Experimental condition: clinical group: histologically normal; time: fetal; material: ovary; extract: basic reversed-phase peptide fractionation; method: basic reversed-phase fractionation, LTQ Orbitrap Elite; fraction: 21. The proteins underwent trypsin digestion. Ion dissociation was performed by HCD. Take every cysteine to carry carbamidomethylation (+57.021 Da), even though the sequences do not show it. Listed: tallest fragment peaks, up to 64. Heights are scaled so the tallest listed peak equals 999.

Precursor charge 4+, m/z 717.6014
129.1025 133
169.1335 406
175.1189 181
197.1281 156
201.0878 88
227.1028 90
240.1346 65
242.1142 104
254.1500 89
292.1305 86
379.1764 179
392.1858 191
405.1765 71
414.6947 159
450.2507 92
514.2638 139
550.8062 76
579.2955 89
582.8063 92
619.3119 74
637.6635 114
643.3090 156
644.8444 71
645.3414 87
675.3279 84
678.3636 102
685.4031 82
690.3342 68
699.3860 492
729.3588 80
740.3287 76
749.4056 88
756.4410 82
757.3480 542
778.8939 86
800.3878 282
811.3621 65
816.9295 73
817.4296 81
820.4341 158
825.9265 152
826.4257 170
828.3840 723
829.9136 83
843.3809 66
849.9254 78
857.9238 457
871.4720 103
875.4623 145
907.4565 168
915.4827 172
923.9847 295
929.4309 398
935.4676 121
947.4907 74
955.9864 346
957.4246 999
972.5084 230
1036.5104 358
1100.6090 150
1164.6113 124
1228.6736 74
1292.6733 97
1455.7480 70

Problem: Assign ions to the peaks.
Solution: b8 (957.4246); b7 (828.3840); b6 (757.3480); y15²⁺ (857.9238); int(PV-CO) (169.1335); a8 (929.4309); y9 (1036.5104); y17²⁺ (955.9864); y17-CH4SO²⁺ (923.9847); a7 (800.3878); y9-CH4SO (972.5084); y1 (175.1189); b6²⁺ (379.1764); y15-CH4SO²⁺+i (826.4257); y16²⁺ (907.4565); b7²⁺ (414.6947); y7 (820.4341); int(PV) (197.1281); b5 (643.3090); y15-CH4SO²⁺ (825.9265); y10-CH4SO (1100.6090); y16-CH4SO²⁺ (875.4623); b4 (514.2638); y10 (1164.6113); y8 (935.4676); y17³⁺ (637.6635); y5 (678.3636); y11 (1292.6733); y10²⁺ (582.8063); y3 (450.2507); int(EP) (227.1028); int(PVG) (254.1500); y4 (579.2955); int(AE) (201.0878); y6 (749.4056); int(YQ) (292.1305); y13²⁺ (778.8939); y6-CH4SO (685.4031); y7-CH4SO (756.4410); a6 (729.3588); y10-CH4SO²⁺ (550.8062); b6-NH3 (740.3287); int(PVGTTY) (619.3119); y11-CH4SO (1228.6736); y17-NH3²⁺ (947.4907); y12 (1455.7480); b15-H2O²⁺ (843.3809); b7-NH3 (811.3621)

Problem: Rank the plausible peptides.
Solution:
1) LREDENAEPVGTTYQKTDAAVEM[Oxidation]KR (near certain, 99%)

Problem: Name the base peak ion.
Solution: The m/z 957.4246 peak is b8, meaning the first 8 residues (LREDENAE), charge 1+.

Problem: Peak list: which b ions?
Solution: b4, b5, b6, b7 and b8.

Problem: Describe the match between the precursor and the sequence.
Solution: Taking 717.6015 as the calculated m/z, the error equals -0.1 ppm.